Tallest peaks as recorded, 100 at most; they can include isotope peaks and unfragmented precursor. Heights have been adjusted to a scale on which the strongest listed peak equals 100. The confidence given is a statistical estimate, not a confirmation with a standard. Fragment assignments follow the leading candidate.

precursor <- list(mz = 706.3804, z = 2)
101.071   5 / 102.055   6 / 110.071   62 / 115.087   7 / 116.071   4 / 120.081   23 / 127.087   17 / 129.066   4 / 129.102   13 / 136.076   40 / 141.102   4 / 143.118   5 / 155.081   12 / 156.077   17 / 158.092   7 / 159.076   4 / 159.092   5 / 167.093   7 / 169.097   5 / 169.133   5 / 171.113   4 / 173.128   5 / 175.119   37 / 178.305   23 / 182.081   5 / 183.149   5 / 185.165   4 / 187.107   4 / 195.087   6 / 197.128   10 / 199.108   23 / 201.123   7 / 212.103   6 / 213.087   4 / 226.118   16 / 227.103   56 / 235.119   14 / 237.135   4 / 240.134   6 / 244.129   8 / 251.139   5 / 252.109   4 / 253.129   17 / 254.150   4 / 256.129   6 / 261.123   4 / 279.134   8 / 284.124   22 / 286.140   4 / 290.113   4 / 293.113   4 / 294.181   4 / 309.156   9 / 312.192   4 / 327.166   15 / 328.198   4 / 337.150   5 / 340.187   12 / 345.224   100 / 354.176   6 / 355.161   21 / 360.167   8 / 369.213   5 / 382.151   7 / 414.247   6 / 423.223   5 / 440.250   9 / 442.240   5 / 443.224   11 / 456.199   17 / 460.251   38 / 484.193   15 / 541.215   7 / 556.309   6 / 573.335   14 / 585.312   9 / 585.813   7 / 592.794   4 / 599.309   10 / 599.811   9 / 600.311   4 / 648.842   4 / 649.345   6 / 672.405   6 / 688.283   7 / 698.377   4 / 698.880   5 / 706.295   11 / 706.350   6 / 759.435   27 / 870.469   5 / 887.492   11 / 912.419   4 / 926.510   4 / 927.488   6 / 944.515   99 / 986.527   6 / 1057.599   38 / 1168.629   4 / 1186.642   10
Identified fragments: 175.119 y1; 345.224 y3; 460.251 y4; 573.335 y5; 672.405 y6; 759.435 y7; 887.492 y8; 944.515 y9; 1057.599 y10; 1186.642 y11; 129.066 b2; 226.118 b3; 355.161 b4; 158.092 y1-17; 328.198 y3-17; 442.240 y4-18; 443.224 y4-17; 556.309 y5-17; 870.469 y8-17; 926.510 y9-18; 927.488 y9-17; 1168.629 y11-18; 585.312 y11-17(2+); 337.150 b4-18; 101.071 a2; 327.166 a4; 127.087 GP-28 internal; 143.118 IG-28 internal; 155.081 GP internal; 169.097 SV-18 internal; 171.113 IG internal; 187.107 SV internal; 199.108 PE-28 internal; 227.103 PE internal; 284.124 GPE internal; 286.140 LDG internal; 340.187 PEI internal; 102.055 imm(E); 585.813 y11-17(2+)+i
Assignment: AGPEIGQSVLDGIR
How sure: 99%
Other possibilities: -
PTMs: none
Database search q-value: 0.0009
Species: Scylla paramamosain
Observed mass: 1410.746 Da
Residues whose order the peaks leave open: A1-G2, G12-I13

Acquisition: The sample material stems from Scylla paramamosain. Label-free proteomics of mud crab gills to study responses to low (5 ppt) and high (33 ppt) salinity compared with 25 ppt control, after 6 hours and 10 days of exposure. Three individuals per group were sampled. Digestion: trypsin. Precursors were fragmented using HCD; instrument: Orbitrap Fusion Lumos.